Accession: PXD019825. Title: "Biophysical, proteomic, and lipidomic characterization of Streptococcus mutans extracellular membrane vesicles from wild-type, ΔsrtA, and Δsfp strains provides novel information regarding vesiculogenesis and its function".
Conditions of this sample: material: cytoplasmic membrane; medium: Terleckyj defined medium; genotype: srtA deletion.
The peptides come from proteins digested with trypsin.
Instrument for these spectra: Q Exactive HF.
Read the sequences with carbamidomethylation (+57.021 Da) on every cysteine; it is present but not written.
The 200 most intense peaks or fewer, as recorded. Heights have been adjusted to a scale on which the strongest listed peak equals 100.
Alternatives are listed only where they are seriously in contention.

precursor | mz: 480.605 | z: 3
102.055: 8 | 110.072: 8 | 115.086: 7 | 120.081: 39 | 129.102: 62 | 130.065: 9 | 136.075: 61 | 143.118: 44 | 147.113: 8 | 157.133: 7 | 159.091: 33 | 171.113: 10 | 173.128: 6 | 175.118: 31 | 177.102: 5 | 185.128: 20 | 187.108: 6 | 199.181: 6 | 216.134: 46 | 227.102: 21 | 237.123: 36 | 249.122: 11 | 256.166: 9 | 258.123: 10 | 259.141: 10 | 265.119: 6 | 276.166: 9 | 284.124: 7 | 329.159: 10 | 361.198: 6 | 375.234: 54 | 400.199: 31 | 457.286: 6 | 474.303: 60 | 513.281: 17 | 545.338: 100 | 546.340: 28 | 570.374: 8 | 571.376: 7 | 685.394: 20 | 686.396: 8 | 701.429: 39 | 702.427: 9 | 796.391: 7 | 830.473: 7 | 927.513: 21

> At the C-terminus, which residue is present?
Arginine (R)

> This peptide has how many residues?
Residues: 14.

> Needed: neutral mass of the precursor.
By the relation M = (m/z − 1.00728) × 3, M is 1438.793 Da.

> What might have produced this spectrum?
  IAAWAPEGVAVVTR - very strong

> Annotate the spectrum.
immonium E (102.055), internal-VA-28 (143.118), a2 (157.133), immonium W (159.091), internal-VA (171.113), y1 (175.118), b2 (185.128), internal-PE (227.102), b3 (256.166), internal-AW (258.123), y2-17 (259.141), y2 (276.166), internal-PEG (284.124), internal-AAW (329.159), y3 (375.234), internal-AAWA (400.199), y4 (474.303), b5 (513.281), y5 (545.338), y5 M+1 (546.340), y7 (701.429), y7 M+1 (702.427), b8 (796.391), y8 (830.473)

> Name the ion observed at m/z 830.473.
That's y8 at m/z 830.473, in other words the last 8 residues (EGVAVVTR), charge 1+.

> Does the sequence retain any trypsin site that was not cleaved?
None present.